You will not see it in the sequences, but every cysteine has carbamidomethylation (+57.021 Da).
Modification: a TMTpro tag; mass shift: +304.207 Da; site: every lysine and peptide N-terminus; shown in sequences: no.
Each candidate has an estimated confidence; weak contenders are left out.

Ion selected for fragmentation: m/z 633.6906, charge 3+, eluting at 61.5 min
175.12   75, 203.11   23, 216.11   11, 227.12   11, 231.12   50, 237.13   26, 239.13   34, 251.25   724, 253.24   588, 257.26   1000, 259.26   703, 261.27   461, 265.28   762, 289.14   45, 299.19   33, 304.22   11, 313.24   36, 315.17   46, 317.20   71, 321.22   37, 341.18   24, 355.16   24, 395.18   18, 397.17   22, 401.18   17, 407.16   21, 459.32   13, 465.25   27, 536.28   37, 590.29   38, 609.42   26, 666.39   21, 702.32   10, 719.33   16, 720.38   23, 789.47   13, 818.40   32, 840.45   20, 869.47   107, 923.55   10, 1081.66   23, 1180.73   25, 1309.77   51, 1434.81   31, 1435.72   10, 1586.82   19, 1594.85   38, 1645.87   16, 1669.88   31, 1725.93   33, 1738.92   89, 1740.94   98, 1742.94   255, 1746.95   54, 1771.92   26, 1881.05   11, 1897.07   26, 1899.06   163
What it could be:
#1 CAIKVEQSAER (prob. 0.90)
Modifications: only the fixed ones
Molecular formula: C68[13C]14H141N19[15N]4O25S
Theoretical neutral mass: 1898.0541 Da
Precursor mass error: -2.2 ppm
Bonds covered: 5 of 10
Order not shown by the fragments: I3-K4, Q7-R11
Explained peaks: {"b1": 465.25, "b2": 536.28, "y5": 590.29, "y6": 719.33, "y7": 818.40, "b4": 1081.66, "b5": 1180.73, "b6": 1309.77, "y10": 1434.81, "precursor": 1899.06}

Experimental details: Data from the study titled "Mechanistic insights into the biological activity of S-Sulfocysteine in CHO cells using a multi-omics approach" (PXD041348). Species sampled: Cricetulus griseus. Recorded for this sample: run type: fraction series; strain: CHO-K1 GS; material: cells; extract: tryptic peptides, high pH reversed-phase fraction; fraction: fraction 3. Proteins were subjected to digestion with trypsin. Recorded on timsTOF Pro.